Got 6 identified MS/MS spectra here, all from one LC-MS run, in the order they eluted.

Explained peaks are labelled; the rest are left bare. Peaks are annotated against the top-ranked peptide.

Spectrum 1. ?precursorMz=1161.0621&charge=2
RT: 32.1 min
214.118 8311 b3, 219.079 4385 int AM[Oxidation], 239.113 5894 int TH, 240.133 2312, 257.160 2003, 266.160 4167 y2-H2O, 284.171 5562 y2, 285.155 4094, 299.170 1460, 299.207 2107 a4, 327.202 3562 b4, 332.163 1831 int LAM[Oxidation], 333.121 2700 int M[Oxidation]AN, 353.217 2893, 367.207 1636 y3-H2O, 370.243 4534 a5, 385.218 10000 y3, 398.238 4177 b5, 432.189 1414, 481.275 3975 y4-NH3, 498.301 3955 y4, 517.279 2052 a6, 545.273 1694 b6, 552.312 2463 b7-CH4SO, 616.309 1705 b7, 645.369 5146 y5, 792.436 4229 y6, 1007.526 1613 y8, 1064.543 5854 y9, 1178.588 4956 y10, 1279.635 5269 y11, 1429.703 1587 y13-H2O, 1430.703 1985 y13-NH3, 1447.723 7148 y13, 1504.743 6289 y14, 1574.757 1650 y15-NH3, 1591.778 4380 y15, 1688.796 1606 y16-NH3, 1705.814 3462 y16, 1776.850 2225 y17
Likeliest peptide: GGVLAM[Oxidation]ANSGPATNGSQFFITHK
Assignment confidence: 99%
Monoisotopic mass: 2320.1270 Da
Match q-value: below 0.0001
Species: Flavobacterium johnsoniae

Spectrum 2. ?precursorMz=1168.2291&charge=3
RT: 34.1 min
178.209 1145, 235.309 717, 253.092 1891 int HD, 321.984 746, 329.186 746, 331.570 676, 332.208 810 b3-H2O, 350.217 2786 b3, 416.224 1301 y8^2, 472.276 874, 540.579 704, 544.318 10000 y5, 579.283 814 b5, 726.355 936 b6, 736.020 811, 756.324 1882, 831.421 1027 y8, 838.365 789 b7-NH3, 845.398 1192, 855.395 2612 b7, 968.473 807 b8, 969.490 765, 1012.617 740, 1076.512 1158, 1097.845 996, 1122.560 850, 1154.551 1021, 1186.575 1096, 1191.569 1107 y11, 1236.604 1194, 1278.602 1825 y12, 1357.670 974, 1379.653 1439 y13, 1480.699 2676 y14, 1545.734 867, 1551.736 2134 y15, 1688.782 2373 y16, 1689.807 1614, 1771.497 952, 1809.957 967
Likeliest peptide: VIHDNFEIVEGLM[Oxidation]TTVHATTSTQMTADGPSRK
Assignment confidence: 90%
Monoisotopic mass: 3501.6868 Da
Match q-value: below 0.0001
Species: Flavobacterium johnsoniae

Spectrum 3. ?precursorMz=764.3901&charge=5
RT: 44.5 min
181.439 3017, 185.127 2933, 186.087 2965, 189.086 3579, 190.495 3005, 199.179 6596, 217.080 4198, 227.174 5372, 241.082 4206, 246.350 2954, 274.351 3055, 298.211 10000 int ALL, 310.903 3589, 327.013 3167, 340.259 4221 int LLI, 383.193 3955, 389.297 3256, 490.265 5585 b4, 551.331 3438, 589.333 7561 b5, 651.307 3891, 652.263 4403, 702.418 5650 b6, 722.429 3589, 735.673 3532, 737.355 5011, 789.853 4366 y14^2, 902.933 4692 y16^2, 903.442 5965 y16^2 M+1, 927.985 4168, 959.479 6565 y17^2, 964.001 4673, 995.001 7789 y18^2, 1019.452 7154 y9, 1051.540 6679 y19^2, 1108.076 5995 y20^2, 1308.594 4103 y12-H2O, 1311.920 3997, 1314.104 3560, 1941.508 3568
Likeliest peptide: FKDVVISEEEENALLIAILLHDIGHGPFSHAM[Oxidation]EK
Assignment confidence: 90%
Monoisotopic mass: 3816.9397 Da
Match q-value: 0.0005
Species: Flavobacterium johnsoniae

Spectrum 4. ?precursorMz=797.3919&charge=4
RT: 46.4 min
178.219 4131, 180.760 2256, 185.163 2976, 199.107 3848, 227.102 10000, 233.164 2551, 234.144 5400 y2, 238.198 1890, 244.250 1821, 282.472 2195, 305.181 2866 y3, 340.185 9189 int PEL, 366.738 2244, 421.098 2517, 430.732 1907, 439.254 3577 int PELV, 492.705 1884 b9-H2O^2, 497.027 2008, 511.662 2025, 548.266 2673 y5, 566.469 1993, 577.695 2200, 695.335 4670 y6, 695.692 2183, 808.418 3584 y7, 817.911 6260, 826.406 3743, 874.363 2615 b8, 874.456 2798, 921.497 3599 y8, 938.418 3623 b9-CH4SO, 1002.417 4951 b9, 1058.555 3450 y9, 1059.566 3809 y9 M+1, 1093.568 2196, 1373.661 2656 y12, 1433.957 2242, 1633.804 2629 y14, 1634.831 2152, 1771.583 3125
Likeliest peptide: M[Oxidation]PEKGDAEQPELVIFIDEAHLIFNEASK
Assignment confidence: 90%
Monoisotopic mass: 3185.5591 Da
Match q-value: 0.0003
Species: Flavobacterium johnsoniae

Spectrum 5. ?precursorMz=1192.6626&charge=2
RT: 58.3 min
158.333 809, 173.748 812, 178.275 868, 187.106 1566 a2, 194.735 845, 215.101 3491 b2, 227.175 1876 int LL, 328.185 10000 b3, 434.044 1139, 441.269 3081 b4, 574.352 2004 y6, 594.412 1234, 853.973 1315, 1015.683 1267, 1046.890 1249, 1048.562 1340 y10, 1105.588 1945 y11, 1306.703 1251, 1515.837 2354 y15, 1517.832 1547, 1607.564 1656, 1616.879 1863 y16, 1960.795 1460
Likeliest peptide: DVLLLDVTPLSLGIETMGGVLTK
Assignment confidence: 90%
Monoisotopic mass: 2383.3284 Da
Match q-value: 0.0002
Species: Flavobacterium johnsoniae

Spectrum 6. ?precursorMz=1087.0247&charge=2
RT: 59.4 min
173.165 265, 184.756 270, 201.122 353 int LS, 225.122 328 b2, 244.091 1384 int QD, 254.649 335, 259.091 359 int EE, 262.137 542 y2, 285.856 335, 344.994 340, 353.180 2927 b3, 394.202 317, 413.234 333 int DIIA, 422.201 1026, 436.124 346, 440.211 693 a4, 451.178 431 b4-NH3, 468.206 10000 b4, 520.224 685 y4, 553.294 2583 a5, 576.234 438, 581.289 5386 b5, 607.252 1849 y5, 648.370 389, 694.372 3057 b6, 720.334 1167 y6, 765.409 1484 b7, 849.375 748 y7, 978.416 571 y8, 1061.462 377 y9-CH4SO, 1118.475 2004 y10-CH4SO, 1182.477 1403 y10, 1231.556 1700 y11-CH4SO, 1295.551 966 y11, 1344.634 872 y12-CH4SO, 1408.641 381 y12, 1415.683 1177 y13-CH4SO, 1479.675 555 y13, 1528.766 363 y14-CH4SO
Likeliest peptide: [Gln->pyro-Glu]-QLQDIIAILGM[Oxidation]EELSEEDK
Assignment confidence: 99%
Monoisotopic mass: 2172.0508 Da
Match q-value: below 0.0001
Species: Flavobacterium johnsoniae

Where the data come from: Source species: Flavobacterium johnsoniae UW101. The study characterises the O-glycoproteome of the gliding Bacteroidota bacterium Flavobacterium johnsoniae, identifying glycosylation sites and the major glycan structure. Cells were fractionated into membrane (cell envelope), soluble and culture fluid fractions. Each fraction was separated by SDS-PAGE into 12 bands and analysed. Sample conditions: strain: UW101; material: soluble fraction; extract: SDS-PAGE gel bands, trypsin digest. Protein digestion was performed with trypsin. Spectra were acquired on Orbitrap Fusion Lumos.